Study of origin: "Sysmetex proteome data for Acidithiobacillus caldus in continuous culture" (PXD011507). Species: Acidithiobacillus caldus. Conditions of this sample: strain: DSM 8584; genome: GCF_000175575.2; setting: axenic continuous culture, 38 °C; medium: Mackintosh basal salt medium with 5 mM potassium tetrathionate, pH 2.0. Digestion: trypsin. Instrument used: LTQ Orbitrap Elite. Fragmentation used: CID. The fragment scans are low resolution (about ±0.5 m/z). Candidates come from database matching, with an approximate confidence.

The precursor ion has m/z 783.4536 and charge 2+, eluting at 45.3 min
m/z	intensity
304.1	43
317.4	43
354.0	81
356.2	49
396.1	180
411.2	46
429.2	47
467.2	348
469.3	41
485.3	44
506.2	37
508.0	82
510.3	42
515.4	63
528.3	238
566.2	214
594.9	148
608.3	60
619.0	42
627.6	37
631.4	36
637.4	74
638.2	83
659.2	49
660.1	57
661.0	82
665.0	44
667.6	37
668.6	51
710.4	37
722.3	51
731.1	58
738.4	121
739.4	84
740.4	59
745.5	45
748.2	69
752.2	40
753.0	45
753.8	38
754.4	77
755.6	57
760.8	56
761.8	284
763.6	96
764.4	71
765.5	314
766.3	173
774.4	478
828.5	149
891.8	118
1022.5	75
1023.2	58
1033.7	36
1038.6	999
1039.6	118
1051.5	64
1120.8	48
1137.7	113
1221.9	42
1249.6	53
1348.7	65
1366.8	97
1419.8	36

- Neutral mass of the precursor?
  Evaluating 2 × (m/z − 1.00728) gives 1564.893 Da.

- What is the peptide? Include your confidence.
  AKGGDVPLPTDVVVAK, probability 99%

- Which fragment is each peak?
    515.4 y5
  828.5 y8
  1038.6 y10
  1137.7 y11
  1366.8 y14
  429.2 b5
  528.3 b6
  738.4 b8
  1051.5 b11
  1249.6 b13
  1419.8 b15
  1120.8 y11-NH3
  411.2 b5-H2O
  510.3 b6-H2O
  608.3 b7-NH3
  774.4 prec-H2O^2
  1039.6 y10 13C

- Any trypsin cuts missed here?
  Count: 1. Location: after K2.

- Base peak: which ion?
  The ion y10 gives the peak at m/z 1038.6; it corresponds to the last 10 residues (PLPTDVVVAK), charge 1+.